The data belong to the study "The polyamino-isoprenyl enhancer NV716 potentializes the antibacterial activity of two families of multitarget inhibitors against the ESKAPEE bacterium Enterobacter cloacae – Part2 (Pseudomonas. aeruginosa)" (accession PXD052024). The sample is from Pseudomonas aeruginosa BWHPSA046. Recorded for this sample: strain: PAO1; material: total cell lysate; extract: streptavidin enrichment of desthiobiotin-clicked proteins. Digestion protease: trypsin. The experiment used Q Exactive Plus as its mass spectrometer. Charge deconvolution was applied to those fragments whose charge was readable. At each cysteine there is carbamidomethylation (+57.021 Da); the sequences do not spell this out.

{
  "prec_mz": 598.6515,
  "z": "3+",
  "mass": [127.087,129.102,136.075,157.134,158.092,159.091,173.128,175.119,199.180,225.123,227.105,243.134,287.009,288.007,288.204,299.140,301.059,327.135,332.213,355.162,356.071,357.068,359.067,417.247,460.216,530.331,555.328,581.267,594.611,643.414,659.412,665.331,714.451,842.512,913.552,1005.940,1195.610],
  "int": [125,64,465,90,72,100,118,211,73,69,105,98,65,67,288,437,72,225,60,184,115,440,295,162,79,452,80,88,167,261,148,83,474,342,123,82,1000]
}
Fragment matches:
- immonium Y, 136.08
- y1-NH3, 158.09
- y1, 175.12
- internal LE-H2O, 225.12
- internal PE, 227.11
- internal LE, 243.13
- y2, 288.20
- a2, 299.14
- b2, 327.14
- internal PEQ, 355.16
- y3, 417.25
- y4, 530.33
- y5, 643.41
- y6, 714.45
- y7, 842.51
- y8, 913.55
Candidate sequences:
1. YYLSPEQAQAILELR, confident, 99%
PTMs: none
Molecular formula: C82H128N20O25
Matched intensity: 54%
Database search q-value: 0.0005
Organism: Pseudomonas aeruginosa
Order not fixed by the main ion series: L3-Q7